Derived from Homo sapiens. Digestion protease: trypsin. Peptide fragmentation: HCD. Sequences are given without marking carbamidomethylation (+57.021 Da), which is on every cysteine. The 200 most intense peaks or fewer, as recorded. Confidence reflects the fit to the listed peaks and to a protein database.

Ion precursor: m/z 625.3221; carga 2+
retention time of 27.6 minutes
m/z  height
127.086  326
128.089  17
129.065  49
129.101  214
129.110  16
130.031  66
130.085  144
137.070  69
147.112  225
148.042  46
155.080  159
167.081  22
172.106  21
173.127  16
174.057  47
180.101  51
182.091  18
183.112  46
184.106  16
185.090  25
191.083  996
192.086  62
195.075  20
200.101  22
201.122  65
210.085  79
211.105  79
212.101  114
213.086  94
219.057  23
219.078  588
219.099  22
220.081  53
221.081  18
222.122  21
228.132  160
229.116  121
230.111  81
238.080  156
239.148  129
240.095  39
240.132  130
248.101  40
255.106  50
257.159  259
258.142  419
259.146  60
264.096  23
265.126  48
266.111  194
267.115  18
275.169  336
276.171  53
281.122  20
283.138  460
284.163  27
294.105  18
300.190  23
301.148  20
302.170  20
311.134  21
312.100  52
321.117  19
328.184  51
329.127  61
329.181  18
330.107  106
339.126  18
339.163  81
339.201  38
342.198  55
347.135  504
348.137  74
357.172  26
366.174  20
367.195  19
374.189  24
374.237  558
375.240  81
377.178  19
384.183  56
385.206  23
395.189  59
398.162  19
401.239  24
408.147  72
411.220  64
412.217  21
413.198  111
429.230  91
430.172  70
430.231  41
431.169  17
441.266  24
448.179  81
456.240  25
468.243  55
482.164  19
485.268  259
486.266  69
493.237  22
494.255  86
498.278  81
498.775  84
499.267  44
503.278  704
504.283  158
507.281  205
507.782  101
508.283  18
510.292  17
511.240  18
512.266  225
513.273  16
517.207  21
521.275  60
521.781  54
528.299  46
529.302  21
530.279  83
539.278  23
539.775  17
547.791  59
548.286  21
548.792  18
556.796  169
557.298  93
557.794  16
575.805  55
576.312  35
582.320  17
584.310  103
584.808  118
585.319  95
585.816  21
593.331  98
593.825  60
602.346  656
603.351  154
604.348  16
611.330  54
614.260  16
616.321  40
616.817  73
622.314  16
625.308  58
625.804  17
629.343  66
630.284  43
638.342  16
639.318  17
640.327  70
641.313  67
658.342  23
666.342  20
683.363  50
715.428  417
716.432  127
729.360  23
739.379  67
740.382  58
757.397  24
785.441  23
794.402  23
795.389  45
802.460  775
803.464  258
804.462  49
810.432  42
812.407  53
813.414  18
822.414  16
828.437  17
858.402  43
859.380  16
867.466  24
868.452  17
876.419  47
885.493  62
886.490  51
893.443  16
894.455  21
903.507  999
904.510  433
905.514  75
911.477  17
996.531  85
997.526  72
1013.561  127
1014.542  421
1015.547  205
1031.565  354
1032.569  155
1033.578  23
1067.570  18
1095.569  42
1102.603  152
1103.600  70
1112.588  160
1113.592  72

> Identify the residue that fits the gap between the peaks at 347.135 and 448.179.
The separation is 101.044, consistent with threonine (T) at residue mass 101.048.

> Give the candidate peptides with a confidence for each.
M(ox)AQTSLVEVQK
Assignment confidence: 0.99

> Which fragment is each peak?
147.112 -> y1; 275.169 -> y2; 374.237 -> y3; 503.278 -> y4; 602.346 -> y5; 715.428 -> y6; 802.460 -> y7; 903.507 -> y8; 1031.565 -> y9; 1102.603 -> y10; 219.078 -> b2; 347.135 -> b3; 448.179 -> b4; 129.101 -> y1-18; 130.085 -> y1-17; 257.159 -> y2-18; 258.142 -> y2-17; 485.268 -> y4-18; 785.441 -> y7-17; 885.493 -> y8-18; 1013.561 -> y9-18; 1014.542 -> y9-17; 507.281 -> y9-18^2+; 155.080 -> b2-64; 283.138 -> b3-64; 329.127 -> b3-18; 330.107 -> b3-17; 384.183 -> b4-64; 430.172 -> b4-18; 517.207 -> b5-18; 630.284 -> b6-18; 683.363 -> b7-64; 729.360 -> b7-18; 812.407 -> b8-64; 858.402 -> b8-18; 859.380 -> b8-17; 911.477 -> b9-64; 191.083 -> a2; 616.321 -> p-18^2+; 172.106 -> int(AQ-28); 173.127 -> int(SL-28); 183.112 -> int(SL-18); 200.101 -> int(AQ); 201.122 -> int(SL); 211.105 -> int(VE-18); 212.101 -> int(QT-18); 228.132 -> int(VQ); 229.116 -> int(VE); 230.111 -> int(QT); 300.190 -> int(SLV); 301.148 -> int(AQT); 302.170 -> int(TSL); 328.184 -> int(VEV); 339.163 -> int(EVQ-18); 342.198 -> int(LVE); 357.172 -> int(EVQ); 401.239 -> int(TSLV); 429.230 -> int(SLVE); 441.266 -> int(LVEV); 456.240 -> int(VEVQ); 192.086 -> a2 iso1; 220.081 -> b2 iso1; 221.081 -> b2 iso2; 259.146 -> y2-17 iso1; 276.171 -> y2 iso1; 348.137 -> b3 iso1; 375.240 -> y3 iso1; 430.231 -> int(SLVE) iso1; 504.283 -> y4 iso1; 507.782 -> y9-18^2+ iso1; 508.283 -> y9-18^2+ iso2; 603.351 -> y5 iso1; 716.432 -> y6 iso1; 803.464 -> y7 iso1; 804.462 -> y7 iso2; 813.414 -> b8-64 iso1; 886.490 -> y8-18 iso1; 904.510 -> y8 iso1; 905.514 -> y8 iso2; 1015.547 -> y9-17 iso1; 1032.569 -> y9 iso1; 1033.578 -> y9 iso2; 1103.600 -> y10 iso1

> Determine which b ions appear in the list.
b2, b3 and b4.